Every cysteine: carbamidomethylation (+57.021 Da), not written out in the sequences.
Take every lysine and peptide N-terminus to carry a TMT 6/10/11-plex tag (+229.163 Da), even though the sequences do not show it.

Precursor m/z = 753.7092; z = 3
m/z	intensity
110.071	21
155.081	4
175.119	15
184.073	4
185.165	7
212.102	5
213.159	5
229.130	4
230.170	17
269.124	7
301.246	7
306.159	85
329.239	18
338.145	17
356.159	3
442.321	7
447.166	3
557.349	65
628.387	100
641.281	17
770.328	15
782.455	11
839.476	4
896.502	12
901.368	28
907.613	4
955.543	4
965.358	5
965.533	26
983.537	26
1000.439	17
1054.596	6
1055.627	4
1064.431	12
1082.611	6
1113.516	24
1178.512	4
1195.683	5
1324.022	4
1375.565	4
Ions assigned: y1 +R = 175.119; y2 +M = 306.159; y7 = 965.358; y8 +V = 1064.431; b1 +V = 329.239; b2 +L = 442.321; b3 +D = 557.349; b4 +A = 628.387; b6 +PG = 782.455; b7 +G = 839.476; b8 +G = 896.502; b9 +S = 983.537; b10 +V = 1082.611; b11 +L = 1195.683; y5-CH4SO = 641.281; y6-CH4SO = 770.328; y7-CH4SO = 901.368; y8-CH4SO = 1000.439; y9-CH4SO = 1113.516; b9-H2O = 965.533; a1 = 301.246; a9 = 955.543; int PG = 155.081; int VL-CO = 185.165; int PGG = 212.102; int VL = 213.159; int PGGG = 269.124; immonium H = 110.071; cleaved tag = 230.170
Interpretation: VLDAPGGGSVLVMEHM[Oxidation]DMR
Chance of being right: 55%
Alternative assignments: VLDAPGGGSVLVM[Oxidation]EHMDMR - 40%
Source protein: Ketosamine-3-kinase (FN3KRP, Q9HA64); Taxon: Homo sapiens; Precursor neutral mass: 2258.106 Da

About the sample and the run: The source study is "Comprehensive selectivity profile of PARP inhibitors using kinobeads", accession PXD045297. The biological material was derived from Homo sapiens. Kinobeads competition pull-down with PARP inhibitors (olaparib, talazoparib, niraparib) in a lysate mix of human cell lines and placenta, in a 9-point dose-response with TMT quantification. The aim is to find kinase off-targets of each inhibitor. Enzyme used for proteolysis: trypsin.